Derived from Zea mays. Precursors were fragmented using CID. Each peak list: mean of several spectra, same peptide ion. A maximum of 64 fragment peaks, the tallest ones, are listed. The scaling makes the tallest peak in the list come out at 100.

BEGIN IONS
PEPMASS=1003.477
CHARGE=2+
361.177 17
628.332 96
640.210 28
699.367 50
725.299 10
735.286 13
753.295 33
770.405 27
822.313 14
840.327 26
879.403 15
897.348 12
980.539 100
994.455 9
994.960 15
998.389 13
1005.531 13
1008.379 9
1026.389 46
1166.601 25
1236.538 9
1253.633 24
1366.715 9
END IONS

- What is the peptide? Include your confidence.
  1) FTC[Carbamidomethyl]C[Carbamidomethyl]ALSGEPLAAPAVADR: high

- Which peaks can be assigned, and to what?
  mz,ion
361.177,y3
628.332,y6
699.367,y7
770.405,y8
980.539,y10
1166.601,y12
1253.633,y13
1366.715,y14
879.403,y17^2
640.210,b5
753.295,b6
840.327,b7
897.348,b8
1026.389,b9
735.286,b6-H2O
822.313,b7-H2O
1008.379,b9-H2O
725.299,a6
998.389,a9
994.455,precursor-H2O^2
994.960,precursor-NH3^2

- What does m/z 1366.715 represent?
  Ion y14 is the peak at m/z 1366.715: the last 14 residues (LSGEPLAAPAVADR), charge 1+.